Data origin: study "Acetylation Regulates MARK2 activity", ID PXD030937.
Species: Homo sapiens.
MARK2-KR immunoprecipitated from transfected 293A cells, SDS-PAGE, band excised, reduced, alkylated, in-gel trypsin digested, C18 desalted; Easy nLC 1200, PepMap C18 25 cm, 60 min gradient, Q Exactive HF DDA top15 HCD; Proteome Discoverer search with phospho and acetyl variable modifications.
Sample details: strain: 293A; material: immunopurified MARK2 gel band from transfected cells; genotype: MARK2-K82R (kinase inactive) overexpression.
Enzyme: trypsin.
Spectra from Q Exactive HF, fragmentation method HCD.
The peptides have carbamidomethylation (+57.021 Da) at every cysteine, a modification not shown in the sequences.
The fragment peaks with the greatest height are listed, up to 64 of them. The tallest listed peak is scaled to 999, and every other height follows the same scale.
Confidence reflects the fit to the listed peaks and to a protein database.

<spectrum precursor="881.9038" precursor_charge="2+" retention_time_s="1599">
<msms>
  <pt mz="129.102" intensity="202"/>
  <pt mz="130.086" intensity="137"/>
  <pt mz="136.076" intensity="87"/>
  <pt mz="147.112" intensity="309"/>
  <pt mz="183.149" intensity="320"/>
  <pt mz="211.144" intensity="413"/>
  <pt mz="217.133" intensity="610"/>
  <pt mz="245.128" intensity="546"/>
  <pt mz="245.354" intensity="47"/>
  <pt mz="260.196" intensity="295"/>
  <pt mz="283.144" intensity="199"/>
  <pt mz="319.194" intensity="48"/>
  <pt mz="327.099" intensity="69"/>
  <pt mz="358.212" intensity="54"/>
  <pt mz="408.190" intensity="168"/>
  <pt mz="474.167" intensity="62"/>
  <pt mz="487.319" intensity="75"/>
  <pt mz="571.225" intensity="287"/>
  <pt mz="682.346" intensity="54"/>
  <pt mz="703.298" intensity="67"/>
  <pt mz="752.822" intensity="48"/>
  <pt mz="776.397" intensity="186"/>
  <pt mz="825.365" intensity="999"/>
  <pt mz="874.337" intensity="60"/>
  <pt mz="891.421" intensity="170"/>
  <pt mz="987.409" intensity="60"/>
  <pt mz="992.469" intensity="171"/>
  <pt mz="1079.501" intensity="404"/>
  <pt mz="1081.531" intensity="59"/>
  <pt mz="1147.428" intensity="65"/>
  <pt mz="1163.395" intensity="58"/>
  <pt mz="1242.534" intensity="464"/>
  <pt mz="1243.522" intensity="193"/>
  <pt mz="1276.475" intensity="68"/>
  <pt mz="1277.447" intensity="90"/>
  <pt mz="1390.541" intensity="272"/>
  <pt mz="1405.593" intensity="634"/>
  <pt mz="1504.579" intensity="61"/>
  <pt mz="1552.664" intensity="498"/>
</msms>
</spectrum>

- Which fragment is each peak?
  m/z 129.102: y1-H2O+
m/z 130.086: y1-NH3+
m/z 136.076: immonium Y
m/z 147.112: y1+
m/z 183.149: a2+
m/z 211.144: b2+
m/z 217.133: internal-PF-CO
m/z 245.128: internal-PF
m/z 260.196: y2+
m/z 327.099: internal-YM(diox)
m/z 358.212: b3+
m/z 408.190: internal-PFY
m/z 474.167: internal-FYM(diox)
m/z 487.319: y4+
m/z 703.298: y11++
m/z 776.397: y6+
m/z 825.365: y13++
m/z 891.421: y7+
m/z 987.409: b8+
m/z 992.469: y8+
m/z 1079.501: y9+
m/z 1242.534: y10+
m/z 1276.475: b10+
m/z 1405.593: y11+
m/z 1552.664: y12+

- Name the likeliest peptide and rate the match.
  IPFYM(diox)STDCENLLK
Probability: 0.90

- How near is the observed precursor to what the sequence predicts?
  -1.3 ppm, based on a calculated m/z of 881.9050.

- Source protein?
  Serine/threonine-protein kinase MARK1 (MARK1, Q9P0L2), residues 276 to 289; it is shared, with other genes numbering 2.